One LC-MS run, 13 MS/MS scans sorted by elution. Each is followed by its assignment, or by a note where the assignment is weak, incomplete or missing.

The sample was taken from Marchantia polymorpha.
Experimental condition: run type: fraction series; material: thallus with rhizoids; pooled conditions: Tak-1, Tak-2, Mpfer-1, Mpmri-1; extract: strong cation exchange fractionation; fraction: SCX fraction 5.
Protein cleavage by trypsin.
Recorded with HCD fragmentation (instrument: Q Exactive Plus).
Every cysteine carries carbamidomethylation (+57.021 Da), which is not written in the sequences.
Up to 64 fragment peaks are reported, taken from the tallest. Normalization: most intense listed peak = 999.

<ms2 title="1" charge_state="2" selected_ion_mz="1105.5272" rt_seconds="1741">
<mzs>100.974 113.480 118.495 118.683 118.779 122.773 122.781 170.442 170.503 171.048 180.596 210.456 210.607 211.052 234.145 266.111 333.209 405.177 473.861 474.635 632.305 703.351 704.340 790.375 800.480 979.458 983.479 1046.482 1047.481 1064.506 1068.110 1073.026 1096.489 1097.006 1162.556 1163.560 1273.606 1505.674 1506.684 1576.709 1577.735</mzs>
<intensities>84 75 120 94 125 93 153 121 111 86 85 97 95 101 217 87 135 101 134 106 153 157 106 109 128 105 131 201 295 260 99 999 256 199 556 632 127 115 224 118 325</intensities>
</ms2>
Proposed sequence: M[+15.9949]KEQVASQ[+0.9840]QPSTSAQEEVSK via the M+1 peak
Reliability: very weak
Runners-up: M[+15.9949]KEQVASQQ[+0.9840]PSTSAQEEVSK via the M+1 peak (very weak); M[+15.9949]KEQVASQQPSTSAQEEVSK via the M+2 peak (very weak)
The extra dalton could be deamidation or an isotope peak.
Precursor neutral mass: 2209.040 Da (M+1 peak)
Annotated peaks (first sequence): 1163.56 y11 isotope, 1162.56 y11, 1577.74 y15, 1047.48 b9, 1096.49 p-17(2+), 1506.68 y14, 234.15 y2, 703.35 b6, 632.31 b5, 333.21 y3, 983.48 b9-64, 1273.61 y12-17, 790.38 b7, 979.46 b18-18(2+), 405.18 b3

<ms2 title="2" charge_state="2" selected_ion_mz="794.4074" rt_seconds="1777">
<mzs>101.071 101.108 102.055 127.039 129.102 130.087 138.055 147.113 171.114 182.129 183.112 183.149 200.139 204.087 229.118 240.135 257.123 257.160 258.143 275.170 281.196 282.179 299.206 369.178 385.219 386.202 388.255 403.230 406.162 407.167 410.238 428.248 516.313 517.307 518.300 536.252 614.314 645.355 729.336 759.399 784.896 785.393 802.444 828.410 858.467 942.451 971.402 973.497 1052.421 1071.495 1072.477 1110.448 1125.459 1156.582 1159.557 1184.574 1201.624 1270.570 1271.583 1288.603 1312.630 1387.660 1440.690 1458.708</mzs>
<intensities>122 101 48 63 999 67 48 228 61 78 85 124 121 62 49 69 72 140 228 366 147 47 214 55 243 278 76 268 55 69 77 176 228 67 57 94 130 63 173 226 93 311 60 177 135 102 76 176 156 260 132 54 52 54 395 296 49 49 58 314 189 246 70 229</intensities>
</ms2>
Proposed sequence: KAVEGEDVNEIQQK via the M+1 peak
Reliability: very strong
Modified residues: none; Calculated monoisotopic mass: 1585.7948 Da; Backbone bonds with an ion: 12 of 13; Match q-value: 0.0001; Source protein: Uncharacterized protein (AXG93_1962s1700, A0A176WF98); Organism: Marchantia polymorpha; Precursor neutral mass: 1586.800 Da (M+1 peak); Residues whose order the peaks leave open: G5-E6
Annotated peaks: 129.10 y1-18, 1159.56 y10, 275.17 y2, 1288.60 y11, 785.39 p-17(2+), 1184.57 b11, 386.20 y3-17, 403.23 y3, 1071.50 b10, 1387.66 y12, 385.22 y3-18, 1458.71 y13, 258.14 y2-17, 147.11 y1, 516.31 y4, 759.40 y6, 299.21 b3, 1312.63 b12, 828.41 b8, 428.25 b4, 973.50 y8, 729.34 b7, 281.20 b3-18, 257.16 y2-18, 858.47 y7, 614.31 b6, 101.07 Imm-Q, 200.14 b2, 942.45 b9, 101.11 a1, 536.25 b10(2+), 784.90 p-18(2+), 183.11 b2-17, 182.13 b2-18, 410.24 b4-18, 257.12 internal-QQ, 1440.69 b13, 130.09 y1-17, 645.36 y5, 171.11 internal-AV, 1271.58 y11-17, 1156.58 a11, 229.12 internal-VE, 102.06 Imm-E, 282.18 b3-17

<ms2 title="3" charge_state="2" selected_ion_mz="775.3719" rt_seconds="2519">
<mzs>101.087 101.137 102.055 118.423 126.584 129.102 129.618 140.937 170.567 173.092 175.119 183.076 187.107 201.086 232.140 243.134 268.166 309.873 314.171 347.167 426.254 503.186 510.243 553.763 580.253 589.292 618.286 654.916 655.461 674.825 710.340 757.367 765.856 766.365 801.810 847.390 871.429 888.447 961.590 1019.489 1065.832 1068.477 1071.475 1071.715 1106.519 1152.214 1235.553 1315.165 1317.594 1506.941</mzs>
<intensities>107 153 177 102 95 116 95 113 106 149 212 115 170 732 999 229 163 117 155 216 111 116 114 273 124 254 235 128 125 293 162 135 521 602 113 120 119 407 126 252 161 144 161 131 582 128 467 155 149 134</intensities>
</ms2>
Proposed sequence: EAIESMNGKELDGR via the M+1 peak
Reliability: very strong
Modified residues: none; Calculated monoisotopic mass: 1547.7250 Da; Backbone bonds with an ion: 10 of 13; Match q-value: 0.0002; Precursor neutral mass: 1548.729 Da (M+1 peak); Residues whose order the peaks leave open: N7-K9, E10-L11
Annotated peaks: 232.14 y2, 201.09 b2, 1106.52 y10, 765.86 p-18(2+), 1235.55 y11, 888.45 y8, 674.83 y12(2+), 553.76 y10(2+), 589.29 y5, 1019.49 y9, 618.29 y11(2+), 243.13 internal-IE, 347.17 y3, 175.12 y1, 102.06 a1, 710.34 y13(2+), 1071.48 b10-18, 314.17 b3, 1317.59 b12, 173.09 a2, 871.43 y8-17, 183.08 b2-18, 510.24 y9(2+)

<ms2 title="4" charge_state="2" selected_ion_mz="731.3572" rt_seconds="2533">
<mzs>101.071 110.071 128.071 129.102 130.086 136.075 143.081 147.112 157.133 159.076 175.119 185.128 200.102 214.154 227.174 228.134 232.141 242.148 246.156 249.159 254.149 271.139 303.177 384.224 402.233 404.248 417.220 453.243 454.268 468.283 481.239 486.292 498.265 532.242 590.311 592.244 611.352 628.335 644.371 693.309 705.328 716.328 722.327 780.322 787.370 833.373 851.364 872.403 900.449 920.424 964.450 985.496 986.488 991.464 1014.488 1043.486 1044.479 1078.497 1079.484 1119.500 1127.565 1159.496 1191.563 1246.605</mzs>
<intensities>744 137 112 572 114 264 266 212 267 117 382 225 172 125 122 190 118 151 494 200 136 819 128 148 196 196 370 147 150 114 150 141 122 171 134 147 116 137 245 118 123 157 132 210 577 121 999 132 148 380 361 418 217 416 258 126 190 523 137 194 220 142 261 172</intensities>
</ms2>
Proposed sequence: AAQLNIAM[+15.9949]TN[+0.9840]GNAR
Reliability: strong
Modified residues: oxidation on M8 and deamidation on N10; Calculated monoisotopic mass: 1460.7042 Da; Backbone bonds with an ion: 10 of 13; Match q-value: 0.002; Source protein: Ribosomal protein L32e (AXG93_4875s1540, A0A176WNJ9); Organism: Marchantia polymorpha; Precursor neutral mass: 1460.700 Da; Residues whose order the peaks leave open: M8-T9, G11-N12
Annotated peaks: 851.36 y8, 271.14 b3, 101.07 Imm-Q, 787.37 y8-64, 1078.50 y10, 246.16 y2, 175.12 y1, 417.22 y4, 964.45 y9, 143.08 b2, 1014.49 y10-64, 780.32 y7, 532.24 y5, 716.33 y7-64, 481.24 b5-17, 384.22 b4, 900.45 y9-64, 498.27 b5, 611.35 b6

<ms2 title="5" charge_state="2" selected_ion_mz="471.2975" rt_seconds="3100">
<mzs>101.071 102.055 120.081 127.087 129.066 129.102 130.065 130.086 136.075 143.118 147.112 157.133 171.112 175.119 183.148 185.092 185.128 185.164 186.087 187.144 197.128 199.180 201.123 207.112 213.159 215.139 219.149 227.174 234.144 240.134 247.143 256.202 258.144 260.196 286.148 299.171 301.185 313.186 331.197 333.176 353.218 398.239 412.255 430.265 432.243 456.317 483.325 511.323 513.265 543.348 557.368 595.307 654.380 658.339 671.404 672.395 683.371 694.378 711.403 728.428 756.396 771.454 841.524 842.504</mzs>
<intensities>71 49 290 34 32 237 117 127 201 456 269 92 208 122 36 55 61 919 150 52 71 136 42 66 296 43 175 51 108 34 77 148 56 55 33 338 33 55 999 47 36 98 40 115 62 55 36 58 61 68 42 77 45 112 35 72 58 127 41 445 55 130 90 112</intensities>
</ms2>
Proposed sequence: VLGQLVPSK via the M+1 peak
Reliability: very strong
Modified residues: none; Calculated monoisotopic mass: 939.5753 Da; Backbone bonds with an ion: 7 of 8; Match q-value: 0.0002; Precursor neutral mass: 940.580 Da (M+1 peak); Residues whose order the peaks leave open: V1-L2
Annotated peaks: 331.20 y3, 185.16 a2, 143.12 internal-LG-28, 728.43 y7, 299.17 internal-LGQ, 213.16 b2, 147.11 y1, 129.10 y1-18, 171.11 internal-LG, 186.09 internal-GQ, 130.09 y1-17, 430.27 y4, 234.14 y2, 398.24 b4, 197.13 internal-VP, 101.07 Imm-Q, 543.35 y5, 511.32 b5, 185.09 internal-PS, 313.19 y3-18, 654.38 y6-17, 711.40 y7-17, 412.26 y4-18, 483.33 a5, 671.40 y6

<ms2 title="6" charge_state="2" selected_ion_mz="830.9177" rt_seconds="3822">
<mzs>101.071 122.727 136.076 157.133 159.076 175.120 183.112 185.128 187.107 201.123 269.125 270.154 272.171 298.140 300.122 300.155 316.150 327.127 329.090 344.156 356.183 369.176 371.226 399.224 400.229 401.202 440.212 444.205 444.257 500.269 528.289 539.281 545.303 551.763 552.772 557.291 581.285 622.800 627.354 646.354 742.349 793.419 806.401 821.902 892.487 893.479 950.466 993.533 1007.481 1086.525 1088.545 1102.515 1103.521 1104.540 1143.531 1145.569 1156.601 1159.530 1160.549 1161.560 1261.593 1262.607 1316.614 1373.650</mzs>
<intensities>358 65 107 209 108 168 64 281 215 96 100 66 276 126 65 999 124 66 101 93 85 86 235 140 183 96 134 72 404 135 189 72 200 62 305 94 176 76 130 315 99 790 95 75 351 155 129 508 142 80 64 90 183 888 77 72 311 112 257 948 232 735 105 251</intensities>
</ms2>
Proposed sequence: not identified
Precursor neutral mass: 1659.821 Da

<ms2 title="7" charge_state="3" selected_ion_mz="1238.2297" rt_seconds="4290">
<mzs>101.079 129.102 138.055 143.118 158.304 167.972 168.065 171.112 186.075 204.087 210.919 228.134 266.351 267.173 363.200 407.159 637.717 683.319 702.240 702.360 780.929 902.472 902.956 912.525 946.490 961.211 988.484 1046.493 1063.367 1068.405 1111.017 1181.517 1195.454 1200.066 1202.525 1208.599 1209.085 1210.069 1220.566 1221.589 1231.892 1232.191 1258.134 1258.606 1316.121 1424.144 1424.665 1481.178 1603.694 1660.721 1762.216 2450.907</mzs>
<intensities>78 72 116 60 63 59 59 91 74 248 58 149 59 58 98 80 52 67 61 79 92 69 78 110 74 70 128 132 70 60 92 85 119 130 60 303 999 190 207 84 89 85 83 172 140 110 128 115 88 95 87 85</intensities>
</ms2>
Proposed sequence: VAGYDDENSEDVPVEDGDEDEKVQ[+0.9840]YPNRVELGK via the M+2 peak
Reliability: moderate
Runners-up: VAGYDDENSEDVPVEDGDEDEKVQYPN[+0.9840]RVELGK via the M+2 peak (very weak)
Source protein: Uncharacterized protein (AXG93_1658s1030, A0A176WNS5); Organism: Marchantia polymorpha; Precursor neutral mass: 3711.667 Da (M+2 peak)
Annotated peaks (first sequence): 1209.09 y21(2+), 1258.61 y22(2+), 228.13 b3, 1316.12 y23(2+), 1046.49 y18(2+), 1200.07 y21-18(2+), 1481.18 y26(2+), 912.53 y8, 1660.72 y29(2+), 1111.02 y19(2+), 171.11 b2, 902.96 y15(2+), 129.10 y1-18, 143.12 a2

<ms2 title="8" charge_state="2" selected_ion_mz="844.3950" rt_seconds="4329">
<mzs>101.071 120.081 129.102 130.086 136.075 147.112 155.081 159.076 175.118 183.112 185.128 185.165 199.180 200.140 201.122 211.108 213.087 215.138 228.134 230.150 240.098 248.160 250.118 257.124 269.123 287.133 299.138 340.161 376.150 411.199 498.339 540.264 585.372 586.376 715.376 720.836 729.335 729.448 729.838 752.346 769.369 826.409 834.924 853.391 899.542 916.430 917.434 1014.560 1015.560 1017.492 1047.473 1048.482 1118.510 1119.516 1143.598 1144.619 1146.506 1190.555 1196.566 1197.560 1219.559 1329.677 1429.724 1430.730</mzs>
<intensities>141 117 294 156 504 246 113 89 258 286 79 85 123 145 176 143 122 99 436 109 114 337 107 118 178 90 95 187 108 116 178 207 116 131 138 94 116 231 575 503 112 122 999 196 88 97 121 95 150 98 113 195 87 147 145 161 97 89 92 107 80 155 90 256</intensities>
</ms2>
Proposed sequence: EVPGNAAMFGTYEATK via the M+2 peak
Reliability: moderate
Runners-up: EVPGN[+0.9840]AAMFGTYEATK via the M+1 peak (very weak)
The extra dalton could be deamidation or an isotope peak.
Precursor neutral mass: 1686.775 Da (M+2 peak)
Annotated peaks (first sequence): 729.84 y14(2+) isotope, 136.08 Imm-Y, 752.35 b8-18, 248.16 y2, 129.10 y1-18, 147.11 y1, 1048.48 y9 isotope, 340.16 internal-PGNA, 269.12 internal-PGN, 201.12 a2, 130.09 y1-17, 1119.52 y10 isotope, 211.11 b2-18, 917.43 y8 isotope, 257.12 internal-NAA, 120.08 Imm-F, 729.34 y14(2+), 411.20 internal-PGNAA, 1047.47 y9, 769.37 y7, 230.15 y2-18, 916.43 y8, 1118.51 y10

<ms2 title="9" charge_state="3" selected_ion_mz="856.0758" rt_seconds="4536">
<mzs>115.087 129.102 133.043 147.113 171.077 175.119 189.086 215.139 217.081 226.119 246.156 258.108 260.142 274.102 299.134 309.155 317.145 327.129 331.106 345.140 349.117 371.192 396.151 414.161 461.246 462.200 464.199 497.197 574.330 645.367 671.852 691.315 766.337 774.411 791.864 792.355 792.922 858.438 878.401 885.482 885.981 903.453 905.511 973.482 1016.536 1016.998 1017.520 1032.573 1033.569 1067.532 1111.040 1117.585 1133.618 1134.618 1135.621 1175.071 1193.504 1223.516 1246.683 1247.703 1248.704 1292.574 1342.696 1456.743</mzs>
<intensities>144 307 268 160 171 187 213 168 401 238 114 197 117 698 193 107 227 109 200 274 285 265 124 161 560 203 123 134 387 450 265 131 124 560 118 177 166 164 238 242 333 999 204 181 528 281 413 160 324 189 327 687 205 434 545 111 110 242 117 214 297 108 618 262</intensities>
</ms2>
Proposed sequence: TDGASTSTEMKNPQTIEEAISQAR via the M+1 peak
Reliability: very strong
Modified residues: none; Calculated monoisotopic mass: 2564.2024 Da; Backbone bonds with an ion: 19 of 23; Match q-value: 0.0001; Source protein: SAP domain-containing protein (Mp_7g12330, A0AAF6BYR2); Organism: Marchantia polymorpha; Precursor neutral mass: 2565.206 Da (M+1 peak); Residues whose order the peaks leave open: T1-D2, T8-E9, P13-Q14, S21-Q22
Annotated peaks: 903.45 y8, 274.10 b3, 1117.59 y10, 1342.70 y12, 461.25 y4, 774.41 y7, 1016.54 y9, 645.37 y6, 217.08 b2, 574.33 y5, 1111.04 y20(2+), 1017.00 y18(2+), 345.14 b4, 671.85 y12(2+), 1456.74 y13, 1223.52 b12, 226.12 internal-PQ, 317.15 a4, 189.09 a2, 1067.53 y19(2+), 175.12 y1, 973.48 y17(2+), 215.14 internal-TI, 792.92 y14(2+), 858.44 y15(2+), 414.16 b5-18, 766.34 b15-18(2+), 260.14 internal-MK, 246.16 y2, 1175.07 y22(2+), 327.13 b4-18

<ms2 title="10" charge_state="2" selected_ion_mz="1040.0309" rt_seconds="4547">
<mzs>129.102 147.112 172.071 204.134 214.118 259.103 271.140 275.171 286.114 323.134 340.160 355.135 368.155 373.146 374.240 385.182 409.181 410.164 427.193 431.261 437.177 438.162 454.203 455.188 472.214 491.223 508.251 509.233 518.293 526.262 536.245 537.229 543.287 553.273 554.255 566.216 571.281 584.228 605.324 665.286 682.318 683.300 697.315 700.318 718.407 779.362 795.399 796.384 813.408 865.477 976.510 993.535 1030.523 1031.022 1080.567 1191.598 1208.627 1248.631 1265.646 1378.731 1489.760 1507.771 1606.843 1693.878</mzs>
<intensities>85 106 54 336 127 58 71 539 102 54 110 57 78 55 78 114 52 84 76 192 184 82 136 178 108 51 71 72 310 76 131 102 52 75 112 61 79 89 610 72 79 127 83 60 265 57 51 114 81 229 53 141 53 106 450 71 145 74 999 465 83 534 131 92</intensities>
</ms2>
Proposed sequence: VNGNSVELGQSQFLSSGVAGK via the M+1 peak
Reliability: very strong
Modified residues: none; Calculated monoisotopic mass: 2077.0440 Da; Backbone bonds with an ion: 19 of 20; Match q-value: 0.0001; Source protein: Aminopeptidase (AXG93_1193s1200, A0A176WNE6); Organism: Marchantia polymorpha; Precursor neutral mass: 2078.047 Da (M+1 peak); Residues whose order the peaks leave open: V1-N2
Annotated peaks: 1265.65 y13, 605.32 y7, 275.17 y3, 1507.77 y15, 1378.73 y14, 1080.57 y11, 204.13 y2, 518.29 y6, 718.41 y8, 865.48 y9, 431.26 y5, 455.19 b5-17, 1208.63 y12, 993.54 y10, 454.20 b5-18, 1606.84 y16, 683.30 b7-17, 214.12 b2, 385.18 b4, 796.38 b8-17, 554.26 b6-17, 472.21 b5, 147.11 y1, 1031.02 p-17(2+), 286.11 internal-NGN, 1693.88 y17, 129.10 y1-18, 1489.76 y15-18, 813.41 b8, 571.28 b6, 682.32 b7-18, 368.16 b4-17, 374.24 y4, 553.27 b6-18, 1248.63 y13-17, 1191.60 y12-17, 271.14 b3, 700.32 b7, 259.10 internal-GNS, 373.15 internal-NGNS, 172.07 internal-NG, 1030.52 p-18(2+), 976.51 y10-17, 543.29 a6, 491.22 internal-QSQF, 795.40 b8-18

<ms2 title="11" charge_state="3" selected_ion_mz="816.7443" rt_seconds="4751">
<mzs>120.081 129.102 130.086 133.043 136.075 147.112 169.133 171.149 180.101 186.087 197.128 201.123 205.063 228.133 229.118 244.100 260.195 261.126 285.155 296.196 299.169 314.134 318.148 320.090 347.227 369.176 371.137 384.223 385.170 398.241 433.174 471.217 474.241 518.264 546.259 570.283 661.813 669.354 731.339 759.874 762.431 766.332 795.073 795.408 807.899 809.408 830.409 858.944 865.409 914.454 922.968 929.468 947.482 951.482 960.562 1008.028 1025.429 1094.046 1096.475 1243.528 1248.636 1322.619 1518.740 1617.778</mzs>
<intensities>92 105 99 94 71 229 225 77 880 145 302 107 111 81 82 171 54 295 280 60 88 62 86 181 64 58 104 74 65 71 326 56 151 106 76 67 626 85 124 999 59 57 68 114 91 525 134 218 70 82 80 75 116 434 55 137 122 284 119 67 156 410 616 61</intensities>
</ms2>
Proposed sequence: LM[+15.9949]GDLGQVVPVPYDARDEESIK via the M+1 peak
Reliability: very strong
Modified residues: oxidation on M2; Calculated monoisotopic mass: 2446.2050 Da; Backbone bonds with an ion: 13 of 21; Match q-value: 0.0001; Source protein: NAD-dependent epimerase/dehydratase domain-containing protein (AXG93_392s1180, A0A176WRN6); Organism: Marchantia polymorpha; Precursor neutral mass: 2447.211 Da (M+1 peak); Residues whose order the peaks leave open: L1-M2, P10-V11, P12-D14, A15-E19
Annotated peaks: 759.87 y13(2+), 661.81 y11(2+), 1518.74 y13, 809.41 y14(2+), 951.48 y17(2+), 1322.62 y11, 433.17 b4, 197.13 b2-64, 261.13 b2, 1094.05 y20(2+), 285.16 internal-GQV, 147.11 y1, 858.94 y15(2+), 320.09 internal-M[+15.9949]GD, 474.24 y8(2+), 186.09 internal-GQ, 1008.03 y18(2+), 830.41 b8, 731.34 b7, 947.48 y8, 795.41 p-64(3+) isotope, 205.06 internal-M[+15.9949]G, 201.12 internal-SI, 518.26 a5, 129.10 y1-18, 130.09 y1-17, 299.17 internal-LGQ, 318.15 b3, 914.45 y16-17(2+), 229.12 internal-DL, 228.13 internal-QV, 922.97 y16(2+), 546.26 b5, 929.47 b9, 384.22 internal-GQVV, 398.24 internal-LGQV, 136.08 Imm-Y, 795.07 p-64(3+), 347.23 y3, 296.20 internal-VVP, 369.18 b4-64, 260.20 y2

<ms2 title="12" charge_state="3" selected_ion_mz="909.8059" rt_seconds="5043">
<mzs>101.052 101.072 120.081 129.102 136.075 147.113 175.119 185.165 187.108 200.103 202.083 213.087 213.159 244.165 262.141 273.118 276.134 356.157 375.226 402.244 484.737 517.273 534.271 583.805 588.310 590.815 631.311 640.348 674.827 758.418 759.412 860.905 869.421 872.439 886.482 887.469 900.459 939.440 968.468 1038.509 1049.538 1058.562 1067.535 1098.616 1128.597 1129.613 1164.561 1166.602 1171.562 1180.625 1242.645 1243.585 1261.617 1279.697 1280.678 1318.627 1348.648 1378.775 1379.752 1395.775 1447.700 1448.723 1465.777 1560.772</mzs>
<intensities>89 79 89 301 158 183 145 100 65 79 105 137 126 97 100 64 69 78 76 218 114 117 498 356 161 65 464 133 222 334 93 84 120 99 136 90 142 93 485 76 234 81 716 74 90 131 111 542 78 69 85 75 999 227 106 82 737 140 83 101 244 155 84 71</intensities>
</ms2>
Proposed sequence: KPINADDDVVVLVSPDYQGLADVQR via the M+1 peak
Reliability: very strong
Modified residues: none; Calculated monoisotopic mass: 2725.3923 Da; Backbone bonds with an ion: 14 of 24; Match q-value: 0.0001; Source protein: DUF1995 domain-containing protein (AXG93_4085s1120, A0A176WJB0); Organism: Marchantia polymorpha; Precursor neutral mass: 2726.396 Da (M+1 peak); Residues whose order the peaks leave open: K1-V9, G19-L20, V23-Q24
Annotated peaks: 1261.62 y11, 1348.65 y12, 1067.54 b10, 1166.60 b11, 534.27 b10(2+), 968.47 b9, 631.31 y11(2+), 583.81 b11(2+), 758.42 y7, 1049.54 y9, 1279.70 b12, 674.83 y12(2+), 402.24 y3, 588.31 y5, 136.08 Imm-Y, 175.12 y1, 213.09 internal-PD, 886.48 y8, 640.35 b12(2+), 213.16 internal-VL, 517.27 y4, 484.74 b9(2+), 1164.56 y10, 185.17 internal-VL-28, 1465.78 b14, 101.07 Imm-Q, 187.11 internal-VS

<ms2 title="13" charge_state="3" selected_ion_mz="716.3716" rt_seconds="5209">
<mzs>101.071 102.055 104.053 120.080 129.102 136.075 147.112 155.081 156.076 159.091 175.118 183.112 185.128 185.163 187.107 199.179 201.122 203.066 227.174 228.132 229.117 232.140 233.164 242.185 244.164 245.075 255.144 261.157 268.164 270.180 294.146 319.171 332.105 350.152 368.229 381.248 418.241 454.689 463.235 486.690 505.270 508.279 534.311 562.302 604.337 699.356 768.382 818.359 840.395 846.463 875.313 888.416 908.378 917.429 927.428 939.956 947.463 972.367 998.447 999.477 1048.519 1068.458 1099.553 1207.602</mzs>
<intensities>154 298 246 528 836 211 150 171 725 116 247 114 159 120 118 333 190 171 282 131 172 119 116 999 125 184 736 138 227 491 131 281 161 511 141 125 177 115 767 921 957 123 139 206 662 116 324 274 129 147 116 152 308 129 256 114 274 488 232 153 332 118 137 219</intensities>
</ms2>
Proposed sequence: LSSPLESDGLVSDELVSVSGR via the M+1 peak
Reliability: strong
Modified residues: none; Calculated monoisotopic mass: 2145.0801 Da; Backbone bonds with an ion: 9 of 20; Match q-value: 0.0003; Source protein: Uncharacterized protein (AXG93_163s1270, A0A176VCA7); Organism: Marchantia polymorpha; Precursor neutral mass: 2146.093 Da (M+1 peak); Residues whose order the peaks leave open: L1-S2, S3-V11, S12-D13, E14-L15
Annotated peaks: 505.27 y5, 604.34 y6, 1048.52 y10, 102.06 Imm-E, 319.17 y3, 175.12 y1, 201.12 b2, 418.24 y4, 846.46 y8, 232.14 y2, 183.11 b2-18